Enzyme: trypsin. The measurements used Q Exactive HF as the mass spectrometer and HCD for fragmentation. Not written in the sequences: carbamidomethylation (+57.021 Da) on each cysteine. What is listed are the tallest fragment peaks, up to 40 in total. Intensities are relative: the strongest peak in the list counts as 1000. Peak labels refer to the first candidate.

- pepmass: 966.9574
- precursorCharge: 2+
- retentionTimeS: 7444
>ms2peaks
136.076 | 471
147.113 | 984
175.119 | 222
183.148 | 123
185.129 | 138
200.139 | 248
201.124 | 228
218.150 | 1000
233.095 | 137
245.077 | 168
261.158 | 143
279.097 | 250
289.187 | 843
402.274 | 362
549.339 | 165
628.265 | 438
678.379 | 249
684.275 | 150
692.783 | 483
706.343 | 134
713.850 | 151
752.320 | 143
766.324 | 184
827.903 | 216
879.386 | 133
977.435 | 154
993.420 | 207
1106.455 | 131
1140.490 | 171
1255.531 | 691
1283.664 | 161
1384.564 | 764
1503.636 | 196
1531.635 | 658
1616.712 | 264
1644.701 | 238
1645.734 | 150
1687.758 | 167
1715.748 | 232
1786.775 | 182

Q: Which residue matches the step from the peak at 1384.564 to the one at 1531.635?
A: Between the peaks lies a gap of 147.071, matching phenylalanine (F), for which the residue mass is 147.068.

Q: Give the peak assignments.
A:
mz,ion
147.113,y1+
218.150,y2+
289.187,y3+
402.274,y4+
549.339,y5+
678.379,y6+
713.850,y12++
827.903,y14++
279.097,b2+
879.386,b7+
993.420,b8+
1140.490,b9+
1255.531,b10+
628.265,b10++
1384.564,b11+
692.783,b11++
1531.635,b12+
766.324,b12++
1644.701,b13+
1715.748,b14+
1786.775,b15+
200.139,y2-H2O+
201.124,y2-NH3+
684.275,b11-NH3++
1503.636,a12+
1616.712,a13+
1687.758,a14+
185.129,int LA
245.077,int DE
261.158,int FL
136.076,immonium Y

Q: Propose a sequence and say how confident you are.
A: {"YDLDRSENFDEFLAAK": "99%"}

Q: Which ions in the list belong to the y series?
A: y1, y2, y3, y4, y5, y6, y12 and y14.